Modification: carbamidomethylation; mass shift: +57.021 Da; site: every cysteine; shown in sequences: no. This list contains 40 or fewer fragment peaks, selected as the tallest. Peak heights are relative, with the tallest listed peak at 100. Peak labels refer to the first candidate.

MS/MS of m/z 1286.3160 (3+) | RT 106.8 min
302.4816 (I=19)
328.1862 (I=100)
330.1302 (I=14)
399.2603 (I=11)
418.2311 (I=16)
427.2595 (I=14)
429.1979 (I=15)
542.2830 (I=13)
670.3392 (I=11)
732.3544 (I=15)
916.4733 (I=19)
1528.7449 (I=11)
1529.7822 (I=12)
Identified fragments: 418.2311: y4, 732.3544: y7 +QAD, 916.4733: y9 +AL, 328.1862: b3 +IVD, 427.2595: b4 +V, 542.2830: b5 +D, 399.2603: a4, 330.1302: int DVD, 429.1979: int VDVD
Interpretation: IVDVDPSTVAVDGPVYDRPVAYPTWIDALQADAAEK [0.60]
Neutral mass: 3855.926 Da

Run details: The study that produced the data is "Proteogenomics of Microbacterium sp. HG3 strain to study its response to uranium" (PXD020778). Sample origin: Microbacterium sp. Sample details: strain: HG3. Enzymatic digestion was performed using trypsin. The mass spectrometer used for acquisition was Q Exactive HF.